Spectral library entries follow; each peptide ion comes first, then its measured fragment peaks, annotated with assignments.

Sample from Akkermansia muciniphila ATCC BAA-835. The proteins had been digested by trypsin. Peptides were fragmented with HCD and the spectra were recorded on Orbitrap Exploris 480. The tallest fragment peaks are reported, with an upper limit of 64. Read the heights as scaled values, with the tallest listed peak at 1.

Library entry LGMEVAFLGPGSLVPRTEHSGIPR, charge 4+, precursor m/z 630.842
101.071:0.04 102.055:0.05(immonium E) 104.053:0.23(immonium M) 110.071:0.05(immonium H) 119.082:0.05 120.081:0.36(immonium F)
127.086:0.06(GP-CO internal) 129.102:0.17 136.076:0.05 143.118:0.07(a2) 155.081:0.06(GP internal) 159.092:0.09
171.113:0.10(b2) 175.119:0.05(y1) 189.069:0.05(GM internal) 191.118:0.10(AF-CO internal) 201.123:0.15(SL internal) 219.113:0.12(AF internal)
229.118:0.06(EV internal) 230.113:0.10 233.165:0.10(FL-CO internal) 244.165:0.07 261.090:0.08(ME internal) 261.160:0.04(FL internal)
302.153:0.05(b3) 318.112:0.10(GME internal) 318.182:0.06(VAF internal) 341.219:0.18 358.170:0.05 403.203:0.05(a4)
417.178:0.06(GMEV internal) 431.196:0.10(b4) 502.261:0.04 528.958:0.06 529.298:0.10 534.962:0.33(y15^3+)
542.296:0.06 548.298:0.05 553.969:0.23(y16^3+) 575.310:0.29(y10^2+) 601.300:0.07(b6) 617.320:0.06
624.848:0.18(y11^2+) 625.009:0.05 666.370:0.05(y6) 678.393:0.12 681.386:0.18(y12^2+) 724.902:0.16(y13^2+)
725.402:0.17(y13^2+ M+1) 748.369:0.08(b7) 749.383:0.04 753.414:0.40(y14^2+) 791.479:0.13 801.939:0.58(y15^2+)
821.948:0.05 830.451:1.00(y16^2+) 831.939:0.17 886.993:0.26(y17^2+) 887.494:0.32(y17^2+ M+1) 904.566:0.10
960.524:0.12(y18^2+) 996.048:0.11(y19^2+) 1032.624:0.19 1322.591:0.05
Conf.: 99%

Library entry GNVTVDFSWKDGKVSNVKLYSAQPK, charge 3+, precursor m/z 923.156
102.614:0.05 102.650:0.05 129.102:0.17(y1-H2O) 147.112:0.05(y1) 155.045:0.07(b2-NH3) 172.072:0.49(b2)
201.124:0.07 226.120:0.05 226.155:0.10(y2-H2O) 243.145:0.07(a3) 244.166:0.51(y2) 271.140:0.21(b3)
327.166:0.05 337.149:0.06 354.175:0.20(b4-H2O) 372.185:0.22(b4) 436.220:0.05 443.261:0.05(y4)
453.245:0.15(b5-H2O) 530.292:0.08(y5) 693.357:0.13(y6) 759.932:0.06(y14^2+) 760.441:0.09 766.733:0.05
799.759:0.08 806.441:0.17(y7) 817.950:0.08 833.445:0.24 866.471:0.12 867.127:0.33
867.453:1.00 868.111:0.21 881.489:0.08(y16^2+) 881.991:0.10(y16^2+ M+1) 917.484:0.14(prec-NH3^3+) 917.802:0.23
918.149:0.20 934.534:0.15(y8) 974.531:0.06(y17^2+) 975.039:0.10(y17^2+ M+1) 1018.062:0.08(y18^2+) 1018.556:0.26
1028.022:0.07 1077.555:0.05 1091.610:0.08 1092.091:0.26 1128.087:0.06 1140.598:0.06(y20-NH3^2+)
1149.119:0.15(y20^2+) 1149.606:0.58 1150.593:0.19 1167.600:0.07 1168.107:0.12 1198.634:0.07(b22^2+)
1199.137:0.34 1234.682:0.09(y11) 1240.657:0.06(y22-NH3^2+) 1249.165:0.06(y22^2+) 1249.659:0.47 1251.620:0.06
1252.147:0.13 1254.647:0.06 1263.152:0.21 1300.653:0.05
Conf.: 99%